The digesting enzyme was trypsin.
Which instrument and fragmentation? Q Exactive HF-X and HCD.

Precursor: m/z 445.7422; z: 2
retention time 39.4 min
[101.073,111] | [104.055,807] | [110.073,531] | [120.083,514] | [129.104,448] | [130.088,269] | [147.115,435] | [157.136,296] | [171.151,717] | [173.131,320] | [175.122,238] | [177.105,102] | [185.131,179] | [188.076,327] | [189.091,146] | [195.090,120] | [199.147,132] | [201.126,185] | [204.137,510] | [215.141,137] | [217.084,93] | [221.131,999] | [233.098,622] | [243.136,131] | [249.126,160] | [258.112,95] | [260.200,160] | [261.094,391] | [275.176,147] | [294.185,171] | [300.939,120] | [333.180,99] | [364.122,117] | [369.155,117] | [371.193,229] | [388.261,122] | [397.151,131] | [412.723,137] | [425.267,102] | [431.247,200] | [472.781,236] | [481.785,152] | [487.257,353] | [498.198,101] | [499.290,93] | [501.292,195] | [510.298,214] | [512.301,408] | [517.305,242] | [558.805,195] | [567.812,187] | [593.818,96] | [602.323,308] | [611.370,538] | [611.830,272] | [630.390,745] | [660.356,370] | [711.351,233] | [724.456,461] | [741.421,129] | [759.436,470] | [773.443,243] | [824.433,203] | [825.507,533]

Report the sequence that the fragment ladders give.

The neutral mass calculated from the precursor m/z 445.7422 and charge 2+ is 889.470 Da.

Beginning at water plus a proton (19.018), read the y ions from the C-terminus:
y1 147.115: +128.097 = K
y2 260.200: +113.085 = L/I
y3 388.261: +128.061 = Q
y4 517.305: +129.044 = E
y5 630.390: +113.085 = L/I
y6 759.436: +129.046 = E
From the final y ion to the whole peptide (MH+): 131.04 = M

Sequence matched: MEIEQLK (theoretical mass 889.458 Da). Note that the steps do not separate L from I.

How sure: 0.99
Assigned peaks: imm. Q = 101.073 | imm. M = 104.055 | y1-H2O = 129.104 | y1-NH3 = 130.088 | y1 = 147.115 | a2 = 233.098 | y2 = 260.200 | b2 = 261.094 | y3 = 388.261 | y4-H2O = 499.290 | y4 = 517.305 | y5 = 630.390 | y6-H2O = 741.421 | y6 = 759.436